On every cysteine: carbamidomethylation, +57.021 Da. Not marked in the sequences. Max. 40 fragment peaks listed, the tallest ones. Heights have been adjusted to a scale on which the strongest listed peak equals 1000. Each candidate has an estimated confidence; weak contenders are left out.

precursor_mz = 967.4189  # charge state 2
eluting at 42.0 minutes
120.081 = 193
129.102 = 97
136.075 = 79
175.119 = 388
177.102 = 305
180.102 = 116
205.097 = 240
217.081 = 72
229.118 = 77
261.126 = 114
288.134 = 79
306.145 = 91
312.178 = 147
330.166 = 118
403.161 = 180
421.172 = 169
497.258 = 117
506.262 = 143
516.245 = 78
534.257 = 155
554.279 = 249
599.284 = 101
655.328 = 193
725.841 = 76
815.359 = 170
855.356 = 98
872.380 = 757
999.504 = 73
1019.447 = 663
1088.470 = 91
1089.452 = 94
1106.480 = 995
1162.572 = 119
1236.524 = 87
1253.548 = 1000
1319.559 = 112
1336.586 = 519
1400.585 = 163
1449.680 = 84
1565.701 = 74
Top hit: GFTDLM[+15.9949]FSFGCTGGQHR
Match probability: 99%
Calculated mass: 1932.8247 Da
Precursor mass error: -0.8 ppm
Matched intensity: 89%
Bonds covered: 14 of 16
Observed mass: 1932.823 Da
Fragment assignments:
  120.08 imm(F)
  175.12 y1
  177.10 a2
  205.10 b2
  217.08 int(TD)
  229.12 int(DL)
  261.13 int(LM[+15.9949])
  288.13 b3-H2O
  306.15 b3
  312.18 y2
  330.17 int(TDL)
  403.16 b4-H2O
  421.17 b4
  497.26 y4
  506.26 a5
  516.25 b5-H2O
  534.26 b5
  554.28 y5
  655.33 y6
  815.36 y7
  855.36 y8-NH3
  872.38 y8
  1019.45 y9
  1088.47 y10-H2O
  1089.45 y10-NH3
  1106.48 y10
  1236.52 y11-NH3
  1253.55 y11
  1336.59 y12-CH4SO
  1400.59 y12

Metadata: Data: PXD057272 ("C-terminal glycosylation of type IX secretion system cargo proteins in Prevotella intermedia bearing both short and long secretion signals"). The origin of the sample is Prevotella intermedia ATCC 25611 = DSM 20706. Sample conditions: strain: ATCC 25611; medium: brain-heart infusion and tryptic soy broth with hemin, vitamin K and cysteine; time: 24 h growth. Peptides were generated by digestion with trypsin. Instrument: Orbitrap Fusion Lumos.